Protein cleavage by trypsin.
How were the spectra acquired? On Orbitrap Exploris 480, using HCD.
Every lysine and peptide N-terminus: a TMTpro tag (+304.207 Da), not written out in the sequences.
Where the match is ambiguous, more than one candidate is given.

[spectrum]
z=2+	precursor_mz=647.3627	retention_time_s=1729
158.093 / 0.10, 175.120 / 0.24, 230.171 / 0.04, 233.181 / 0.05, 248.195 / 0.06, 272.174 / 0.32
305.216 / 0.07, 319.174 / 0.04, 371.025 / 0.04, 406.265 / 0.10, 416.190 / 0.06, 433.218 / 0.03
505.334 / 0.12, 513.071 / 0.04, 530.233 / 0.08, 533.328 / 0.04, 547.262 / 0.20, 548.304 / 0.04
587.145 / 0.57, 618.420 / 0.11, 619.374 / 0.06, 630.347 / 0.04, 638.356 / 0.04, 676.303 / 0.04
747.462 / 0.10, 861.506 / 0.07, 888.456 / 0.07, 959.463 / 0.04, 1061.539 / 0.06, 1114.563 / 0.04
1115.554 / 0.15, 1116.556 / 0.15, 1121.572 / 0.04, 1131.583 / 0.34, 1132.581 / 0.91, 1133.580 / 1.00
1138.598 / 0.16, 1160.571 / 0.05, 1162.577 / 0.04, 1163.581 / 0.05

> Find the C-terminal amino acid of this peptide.
Arginine, written R.

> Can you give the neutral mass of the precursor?
The calculation (m/z − 1.00728) × 2 returns 1292.711 Da.

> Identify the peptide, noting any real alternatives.
TVLENNSGR
ID confidence: high
Runners-up: none close

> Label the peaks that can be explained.
y1: 175.120
y5: 547.262
b2: 505.334
b3: 618.420
y1-NH3: 158.093
b4: 747.462
b1: 406.265
y5-NH3: 530.233
y8: 888.456
whole tag: 305.216
b5: 861.506
y4-NH3: 416.190
y3: 319.174
precursor-H2O^2: 638.356
y6: 676.303
y4: 433.218

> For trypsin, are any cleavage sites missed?
No site was missed.

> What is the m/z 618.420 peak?
Assignment for m/z 618.420: b3, i.e. the first 3 residues (TVL), charge 1+.

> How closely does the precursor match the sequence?
With a calculated m/z of 647.3577, the error comes to +7.7 ppm.